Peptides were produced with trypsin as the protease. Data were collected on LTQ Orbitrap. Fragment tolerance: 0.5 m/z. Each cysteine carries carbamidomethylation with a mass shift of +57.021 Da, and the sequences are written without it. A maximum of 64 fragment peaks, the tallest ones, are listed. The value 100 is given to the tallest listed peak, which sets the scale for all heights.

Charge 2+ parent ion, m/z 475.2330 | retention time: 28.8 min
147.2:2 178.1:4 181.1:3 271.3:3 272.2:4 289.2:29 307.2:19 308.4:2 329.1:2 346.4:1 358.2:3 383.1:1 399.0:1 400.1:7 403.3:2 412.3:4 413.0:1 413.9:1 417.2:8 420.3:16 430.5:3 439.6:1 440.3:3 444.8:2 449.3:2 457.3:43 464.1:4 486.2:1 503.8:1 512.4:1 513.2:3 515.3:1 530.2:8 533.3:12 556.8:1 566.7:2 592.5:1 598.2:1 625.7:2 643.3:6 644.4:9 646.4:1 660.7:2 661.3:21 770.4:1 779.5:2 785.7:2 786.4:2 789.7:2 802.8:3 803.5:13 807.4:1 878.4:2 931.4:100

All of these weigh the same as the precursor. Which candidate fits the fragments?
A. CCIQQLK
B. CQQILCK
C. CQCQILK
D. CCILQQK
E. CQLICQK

The answer is B.

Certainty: near certain, 99%
Peak labels: b2 or y2-H2O = 289.2, y5 = 661.3, y2 = 307.2, y3 = 420.3, b6 = 803.5, y4 = 533.3, y5-NH3 = 644.4, b3 = 417.2, b4 = 530.2, b3-NH3 = 400.1, b5 = 643.3, b2-NH3 = 272.2, b2-H2O = 271.3, b4-NH3 = 513.2, b6-NH3 = 786.4